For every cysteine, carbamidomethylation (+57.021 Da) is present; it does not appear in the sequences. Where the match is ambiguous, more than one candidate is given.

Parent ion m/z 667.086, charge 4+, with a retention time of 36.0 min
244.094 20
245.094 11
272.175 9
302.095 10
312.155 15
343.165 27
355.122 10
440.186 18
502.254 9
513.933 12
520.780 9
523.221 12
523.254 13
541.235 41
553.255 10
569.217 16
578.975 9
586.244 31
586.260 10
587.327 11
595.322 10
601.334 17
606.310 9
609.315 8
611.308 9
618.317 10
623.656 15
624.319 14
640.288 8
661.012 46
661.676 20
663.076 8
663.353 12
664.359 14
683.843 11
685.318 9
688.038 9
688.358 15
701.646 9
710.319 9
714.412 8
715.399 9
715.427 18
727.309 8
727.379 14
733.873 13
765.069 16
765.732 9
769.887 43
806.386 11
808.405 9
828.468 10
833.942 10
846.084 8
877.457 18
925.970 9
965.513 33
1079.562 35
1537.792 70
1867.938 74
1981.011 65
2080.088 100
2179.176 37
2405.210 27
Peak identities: 272.175 y2 +PR, 601.334 y5 +ETV, 714.412 y6 +L, 828.468 y7 +N, 965.513 y8 +H, 1079.562 y9 +N, 663.353 y11^2+ +VF, 1537.792 y13 +PD, 1867.938 y16 +DSK, 1981.011 y17 +I, 661.012 y17^3+, 2080.088 y18 +V, 2179.176 y19 +V, 765.069 y20^3+ +N, 244.094 b3 +DGA, 586.244 b6 +ENV, 685.318 b7 +V, 925.970 y16-NH3^2+, 2405.210 y21-NH3, 355.122 b4-H2O, 569.217 b6-NH3, 312.155 internal PDV, 343.165 internal ENV
Putative IDs: {"DGAENVVIDSKPDVFNHNLETVPR": 0.99}
Mods: none; Elemental formula: C115H181N33O40; Explained intensity: 57%; Protein match: Lipoyl synthase (lipA, B8GW82); Residues: 172-195; Organism: Caulobacter vibrioides

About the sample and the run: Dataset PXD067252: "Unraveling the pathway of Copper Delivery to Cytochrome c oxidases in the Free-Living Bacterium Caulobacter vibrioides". Organism: Caulobacter vibrioides NA1000. The proteins underwent trypsin digestion. The measurements were made on timsTOF Pro.